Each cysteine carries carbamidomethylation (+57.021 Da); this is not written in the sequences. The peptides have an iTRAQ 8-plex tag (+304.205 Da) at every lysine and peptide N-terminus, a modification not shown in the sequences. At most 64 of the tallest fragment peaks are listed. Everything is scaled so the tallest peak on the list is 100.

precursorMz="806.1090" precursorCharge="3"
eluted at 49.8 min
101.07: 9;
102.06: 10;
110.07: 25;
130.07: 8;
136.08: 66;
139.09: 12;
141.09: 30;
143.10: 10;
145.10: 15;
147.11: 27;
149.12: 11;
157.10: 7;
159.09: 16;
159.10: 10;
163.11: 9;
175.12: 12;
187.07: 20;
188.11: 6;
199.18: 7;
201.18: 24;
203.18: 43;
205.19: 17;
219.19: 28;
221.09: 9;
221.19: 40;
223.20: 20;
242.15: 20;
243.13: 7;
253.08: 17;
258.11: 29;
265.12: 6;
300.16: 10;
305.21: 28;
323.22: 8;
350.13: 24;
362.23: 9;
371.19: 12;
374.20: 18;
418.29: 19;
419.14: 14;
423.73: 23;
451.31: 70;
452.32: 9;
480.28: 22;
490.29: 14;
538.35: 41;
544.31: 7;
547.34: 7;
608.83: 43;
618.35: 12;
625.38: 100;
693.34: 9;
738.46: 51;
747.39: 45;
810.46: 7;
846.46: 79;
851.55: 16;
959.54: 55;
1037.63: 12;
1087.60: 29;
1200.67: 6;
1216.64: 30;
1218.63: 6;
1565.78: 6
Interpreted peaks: 451.31 is y1+ +K, 538.35 is y2+ +S, 625.38 is y3+ +S, 738.46 is y4+ +I, 851.55 is y5+ +L, 1037.63 is y7+ +GE, 1200.67 is y8+ +Y, 362.23 is b1+ +G, 490.29 is b2+ +Q, 618.35 is b3+ +Q, 747.39 is b4+ +E, 846.46 is b5+ +V, 959.54 is b6+ +L, 1087.60 is b7+ +Q, 1216.64 is b8+ +E, 1565.78 is b11+ +YGE, 187.07 is int GE, 221.09 is int YG, 242.15 is int LQ, 243.13 is int EL, 258.11 is int QE, 300.16 is int GEL, 350.13 is int EYG, 371.19 is int LQE, 101.07 is immonium Q, 102.06 is immonium E, 136.08 is immonium Y
Rank 1: GQQEVLQEYGELISSK
Estimated probability: 99%
Molecular formula: C92[13C]14H174N26[15N]2O35
Calculated mass: 2415.3107 Da
Matched intensity: 56%
Bonds covered: 14 of 15
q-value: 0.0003
Protein's organism: Penaeus vannamei
Stretches of unproven order: G10-E11

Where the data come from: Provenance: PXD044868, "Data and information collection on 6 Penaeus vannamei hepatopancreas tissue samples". Taxon: Penaeus vannamei. Recorded for this sample: material: hepatopancreas; treatment: white spot syndrome virus infection; time: 12 h post infection. Cleaved with trypsin. Instrument = Q Exactive HF.